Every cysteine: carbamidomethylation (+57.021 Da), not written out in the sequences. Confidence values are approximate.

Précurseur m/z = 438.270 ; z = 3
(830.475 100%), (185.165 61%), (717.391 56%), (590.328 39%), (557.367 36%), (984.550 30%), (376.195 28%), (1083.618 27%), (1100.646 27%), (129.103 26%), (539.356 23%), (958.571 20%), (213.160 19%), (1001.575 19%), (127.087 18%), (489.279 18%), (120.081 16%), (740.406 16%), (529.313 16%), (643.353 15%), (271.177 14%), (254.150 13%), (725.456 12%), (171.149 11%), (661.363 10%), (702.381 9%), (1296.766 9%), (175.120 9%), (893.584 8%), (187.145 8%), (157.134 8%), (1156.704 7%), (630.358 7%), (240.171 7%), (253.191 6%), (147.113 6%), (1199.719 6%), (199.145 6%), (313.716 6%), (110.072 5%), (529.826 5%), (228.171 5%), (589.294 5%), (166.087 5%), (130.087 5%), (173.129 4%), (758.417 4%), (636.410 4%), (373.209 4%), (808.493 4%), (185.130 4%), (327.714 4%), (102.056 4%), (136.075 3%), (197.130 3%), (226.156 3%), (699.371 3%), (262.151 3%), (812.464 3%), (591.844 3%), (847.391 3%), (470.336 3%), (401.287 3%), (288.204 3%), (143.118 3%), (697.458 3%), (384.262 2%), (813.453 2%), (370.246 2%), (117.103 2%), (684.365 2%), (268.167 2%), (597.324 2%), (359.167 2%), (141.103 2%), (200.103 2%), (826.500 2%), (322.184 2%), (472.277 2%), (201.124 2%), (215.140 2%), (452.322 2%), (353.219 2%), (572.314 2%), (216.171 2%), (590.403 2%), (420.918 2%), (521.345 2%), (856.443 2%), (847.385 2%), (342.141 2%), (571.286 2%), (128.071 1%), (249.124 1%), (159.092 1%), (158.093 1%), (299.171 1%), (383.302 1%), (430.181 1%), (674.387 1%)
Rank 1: IVVK[Carbamyl]LSTRPEK, highly likely
Chemical formula: C58H105N17O17
Bond coverage: 9 of 10
Residues the ladder does not order: P9-E10
Assignments:
m/z 147.11: y1
m/z 373.21: y3
m/z 529.31: y4
m/z 630.36: y5
m/z 717.39: y6
m/z 830.48: y7
m/z 1001.58: y8
m/z 1100.65: y9
m/z 1199.72: y10
m/z 213.16: b2
m/z 129.10: y1-18
m/z 130.09: y1-17
m/z 812.46: y7-18
m/z 813.45: y7-17
m/z 984.55: y8-17
m/z 1083.62: y9-17
m/z 591.84: y10-17^2+
m/z 185.17: a2
m/z 171.15: int VV-28
m/z 173.13: int LS-28
m/z 199.15: int VV
m/z 201.12: int LS
m/z 271.18: int VK[Carbamyl]
m/z 370.25: int VVK[Carbamyl]
m/z 384.26: int VK[Carbamyl]L
m/z 102.06: Imm-E

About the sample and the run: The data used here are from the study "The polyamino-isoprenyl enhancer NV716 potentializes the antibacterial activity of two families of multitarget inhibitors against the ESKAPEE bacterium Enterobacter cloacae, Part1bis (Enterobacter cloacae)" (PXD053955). This sample is of Enterobacter cloacae origin. Sample details: strain: ATCC 23355; material: cell lysate; extract: streptavidin enrichment of click-labelled proteins. Peptides were produced with trypsin as the protease. The peptides were measured on Q Exactive Plus. Where isotope peaks gave a fragment's charge, it was converted to its singly charged m/z.